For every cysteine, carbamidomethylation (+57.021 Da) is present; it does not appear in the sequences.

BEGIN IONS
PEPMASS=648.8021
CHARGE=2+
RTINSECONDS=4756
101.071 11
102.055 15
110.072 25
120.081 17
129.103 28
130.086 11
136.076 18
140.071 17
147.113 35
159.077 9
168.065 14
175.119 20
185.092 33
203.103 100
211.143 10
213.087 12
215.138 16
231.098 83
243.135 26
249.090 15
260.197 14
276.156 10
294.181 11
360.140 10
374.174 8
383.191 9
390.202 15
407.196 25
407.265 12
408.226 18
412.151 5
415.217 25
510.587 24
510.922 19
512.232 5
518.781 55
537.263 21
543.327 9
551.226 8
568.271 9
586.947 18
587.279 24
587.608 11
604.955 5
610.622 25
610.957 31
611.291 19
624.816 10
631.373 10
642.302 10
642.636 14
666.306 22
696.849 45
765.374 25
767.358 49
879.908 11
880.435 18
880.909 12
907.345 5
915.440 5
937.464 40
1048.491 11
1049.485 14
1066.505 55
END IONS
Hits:
1. TEEGLTEENFK [high, 99%]
Modifications: none
Chemical formula: C55H85N13O23
Theoretical neutral mass: 1295.5881 Da
Precursor mass error: +1.2 ppm
Share of listed intensity explained: 45%
Cleavages seen: 9 of 10
Species: Homo sapiens
Precursor neutral mass: 1295.590 Da
Identified fragments: immonium E at 102.055; immonium F at 120.081; y1-H2O at 129.103; y1-NH3 at 130.086; y1 at 147.113; a2 at 203.103; b2-H2O at 213.087; int. LT at 215.138; b2 at 231.098; y2 at 294.181; b3 at 360.140; y3 at 408.226; b5-H2O at 512.232; y4 at 537.263; y5 at 666.306; y6 at 767.358; y7 at 880.435; y8 at 937.464; y9-H2O at 1048.491; y9-NH3 at 1049.485; y9 at 1066.505

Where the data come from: Sampled organism(s): Homo sapiens. Sample details: material: cell line; strain: A2780. Cleaved with trypsin. The spectra were recorded with HCD fragmentation.